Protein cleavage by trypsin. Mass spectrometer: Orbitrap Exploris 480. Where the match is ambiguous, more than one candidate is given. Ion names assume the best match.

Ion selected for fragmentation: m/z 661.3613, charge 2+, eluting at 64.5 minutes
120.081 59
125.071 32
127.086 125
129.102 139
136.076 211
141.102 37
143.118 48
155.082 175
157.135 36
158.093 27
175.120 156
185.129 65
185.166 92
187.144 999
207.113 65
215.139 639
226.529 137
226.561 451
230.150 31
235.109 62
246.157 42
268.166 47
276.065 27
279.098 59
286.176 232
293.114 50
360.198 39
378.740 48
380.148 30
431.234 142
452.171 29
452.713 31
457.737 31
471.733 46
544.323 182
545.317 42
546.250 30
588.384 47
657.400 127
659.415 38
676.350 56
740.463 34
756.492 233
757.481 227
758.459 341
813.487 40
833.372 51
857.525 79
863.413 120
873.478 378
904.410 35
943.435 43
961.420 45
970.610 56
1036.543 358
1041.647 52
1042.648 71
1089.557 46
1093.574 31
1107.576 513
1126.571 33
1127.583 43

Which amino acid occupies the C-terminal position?
The residue is arginine (R).

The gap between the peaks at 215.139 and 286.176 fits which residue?
The gap is 71.037, which matches alanine (A), residue mass 71.037.

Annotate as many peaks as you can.
136.076	imm Y
157.135	LA-CO internal
158.093	y1-NH3+
175.120	y1+
185.129	LA internal
187.144	a2+
207.113	AY-CO internal
215.139	b2+
235.109	AY internal
246.157	y2+
268.166	b3-H2O+
279.098	YD internal
286.176	b3+
360.198	y3+
380.148	YDT internal
431.234	y4+
544.323	y5+
546.250	b5-H2O+
657.400	y6+
758.459	y7+
873.478	y8+
1036.543	y9+
1089.557	y10-H2O+
1107.576	y10+

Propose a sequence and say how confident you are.
1. TLAYDTILANAR: almost certain
Likely interfering peptide: GPLYEYDVAITPATAIKR/3 at m/z 660.03, with b2+ 155.082, y5+ 588.384, y6+ 659.415, y8+ 857.525, y9+ 970.610, y10+ 1041.647